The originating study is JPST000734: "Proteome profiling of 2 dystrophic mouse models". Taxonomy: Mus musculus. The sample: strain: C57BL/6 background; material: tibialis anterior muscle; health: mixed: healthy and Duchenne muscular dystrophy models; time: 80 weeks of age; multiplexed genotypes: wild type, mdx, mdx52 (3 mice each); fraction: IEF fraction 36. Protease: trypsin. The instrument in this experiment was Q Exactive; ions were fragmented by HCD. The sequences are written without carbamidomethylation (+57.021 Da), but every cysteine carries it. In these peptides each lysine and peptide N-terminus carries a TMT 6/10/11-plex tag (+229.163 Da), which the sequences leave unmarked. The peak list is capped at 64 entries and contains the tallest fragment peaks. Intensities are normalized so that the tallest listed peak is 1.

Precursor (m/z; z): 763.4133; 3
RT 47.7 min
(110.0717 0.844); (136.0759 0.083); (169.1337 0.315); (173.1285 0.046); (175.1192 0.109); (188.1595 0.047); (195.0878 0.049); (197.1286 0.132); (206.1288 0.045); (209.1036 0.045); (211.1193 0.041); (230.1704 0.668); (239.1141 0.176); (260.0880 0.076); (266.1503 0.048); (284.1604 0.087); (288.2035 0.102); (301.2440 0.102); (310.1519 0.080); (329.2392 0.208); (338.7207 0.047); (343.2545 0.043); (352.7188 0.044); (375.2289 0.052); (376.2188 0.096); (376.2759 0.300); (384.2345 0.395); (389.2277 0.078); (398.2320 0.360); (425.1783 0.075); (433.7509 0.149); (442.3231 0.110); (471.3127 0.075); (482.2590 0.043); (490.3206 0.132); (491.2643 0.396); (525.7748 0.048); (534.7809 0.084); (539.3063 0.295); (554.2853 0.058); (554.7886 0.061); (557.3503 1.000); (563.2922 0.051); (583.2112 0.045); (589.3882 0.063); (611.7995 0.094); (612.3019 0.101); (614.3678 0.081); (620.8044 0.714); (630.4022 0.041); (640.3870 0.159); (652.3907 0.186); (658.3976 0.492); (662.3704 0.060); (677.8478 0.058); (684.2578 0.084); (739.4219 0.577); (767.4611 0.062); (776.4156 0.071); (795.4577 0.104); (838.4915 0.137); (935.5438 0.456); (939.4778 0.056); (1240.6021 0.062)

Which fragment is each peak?
110.07 is H immonium, 169.13 is internal-PV-CO, 197.13 is internal-PV, 209.10 is internal-HA, 211.12 is internal-TH-CO, 230.17 is intact tag, 239.11 is internal-TH, 260.09 is internal-DSG, 266.15 is internal-PVS-H2O, 284.16 is internal-PVS, 301.24 is a1, 310.15 is internal-THA, 329.24 is b1, 376.28 is y1, 389.23 is b5-H2O²⁺, 398.23 is b5²⁺, 425.18 is internal-DTHA, 433.75 is b6²⁺, 442.32 is b2, 482.26 is b7-H2O²⁺, 491.26 is b7²⁺, 525.77 is b8-H2O²⁺, 534.78 is b8²⁺, 539.31 is y2, 554.29 is b9-H2O²⁺, 554.79 is b9-H2O²⁺ 13C, 557.35 is b3, 563.29 is b9²⁺, 611.80 is b10-H2O²⁺, 612.30 is b10-H2O²⁺ 13C, 620.80 is b10²⁺, 630.40 is a4, 640.39 is b4-H2O, 652.39 is y3, 658.40 is b4, 739.42 is y4, 767.46 is a5, 795.46 is b5, 838.49 is y5, 935.54 is y6, 1240.60 is b10

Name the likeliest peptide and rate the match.
VLDTHADSGDLPVSLM(+31.99)K
Certainty: high

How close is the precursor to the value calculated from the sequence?
The computed m/z is 763.4118; the error is therefore +2.0 ppm.

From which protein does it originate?
Microtubule-associated protein (Map4, A0A0G2JFH2), residues 909 to 925.